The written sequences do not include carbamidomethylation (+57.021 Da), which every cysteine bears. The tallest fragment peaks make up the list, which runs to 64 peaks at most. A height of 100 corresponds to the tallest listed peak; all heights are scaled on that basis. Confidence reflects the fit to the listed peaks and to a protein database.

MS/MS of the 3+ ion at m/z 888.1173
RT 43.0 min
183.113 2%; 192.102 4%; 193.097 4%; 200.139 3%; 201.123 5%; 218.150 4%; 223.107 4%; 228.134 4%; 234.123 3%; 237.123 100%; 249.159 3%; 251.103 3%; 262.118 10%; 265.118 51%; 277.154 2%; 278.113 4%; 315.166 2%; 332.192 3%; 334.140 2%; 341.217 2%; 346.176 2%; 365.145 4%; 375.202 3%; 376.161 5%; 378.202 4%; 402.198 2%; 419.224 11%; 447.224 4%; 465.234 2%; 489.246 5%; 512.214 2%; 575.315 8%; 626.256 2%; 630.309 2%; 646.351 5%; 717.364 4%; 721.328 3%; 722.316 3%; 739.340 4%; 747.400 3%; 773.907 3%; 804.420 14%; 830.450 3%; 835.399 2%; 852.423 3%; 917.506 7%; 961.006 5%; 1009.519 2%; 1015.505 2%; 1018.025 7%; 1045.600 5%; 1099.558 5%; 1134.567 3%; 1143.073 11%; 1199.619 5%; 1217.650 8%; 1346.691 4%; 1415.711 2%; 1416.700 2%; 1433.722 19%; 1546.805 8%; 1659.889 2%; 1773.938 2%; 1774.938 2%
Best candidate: TYISYNFNLISEGDKLGTAGVSNAK
Confidence in the match: 99%
Modified residues: none | Monoisotopic mass: 2661.3286 Da | Bond coverage: 20 of 24 | From protein: Major outer membrane protein OmpU (ompU, B6END2) | Protein positions: 291-315 | Neutral mass: 2661.330 Da | Order not fixed by the main ion series: T1-Y2, G13-D14, G20-V21, A24-K25
Ions assigned: 200.139 = y(2)-H2O | 201.123 = y(2)-NH3 | 218.150 = y(2) | 223.107 = internal-SY-CO | 228.134 = internal-NL | 234.123 = internal-NF-CO | 237.123 = a(2) | 249.159 = internal-YI-CO | 251.103 = internal-SY | 262.118 = internal-NF | 265.118 = b(2) | 277.154 = internal-YI | 278.113 = internal-YN | 315.166 = y(3)-NH3 | 332.192 = y(3) | 341.217 = internal-NLI | 365.145 = internal-SYN | 375.202 = internal-FNL | 376.161 = internal-NFN | 378.202 = b(3) | 402.198 = y(4)-NH3 | 419.224 = y(4) | 447.224 = b(4)-H2O | 465.234 = b(4) | 489.246 = internal-NFNL | 512.214 = internal-SYNF | 575.315 = y(6) | 646.351 = y(7) | 717.364 = y(15)^2 | 747.400 = y(8) | 773.907 = y(16)^2 | 804.420 = y(9) | 830.450 = y(17)^2 | 917.506 = y(10) | 961.006 = y(19)^2 | 1009.519 = y(20)-NH3^2 | 1018.025 = y(20)^2 | 1045.600 = y(11) | 1099.558 = y(21)^2 | 1134.567 = y(22)-NH3^2 | 1143.073 = y(22)^2 | 1199.619 = y(23)^2 | 1217.650 = y(13) | 1346.691 = y(14) | 1415.711 = y(15)-H2O | 1416.700 = y(15)-NH3 | 1433.722 = y(15) | 1546.805 = y(16) | 1659.889 = y(17) | 1773.938 = y(18) | 1774.938 = y(18) M+1

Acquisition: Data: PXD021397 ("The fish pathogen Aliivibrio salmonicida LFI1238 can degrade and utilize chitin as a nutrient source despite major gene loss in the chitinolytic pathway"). Sample organism: Aliivibrio salmonicida LFI1238. Experimental condition: strain: LFI1238; medium: minimal medium with 1% beta-chitin as sole carbon source; time: mid-exponential phase. Proteins were cut into peptides with trypsin. Acquired on Q Exactive with HCD.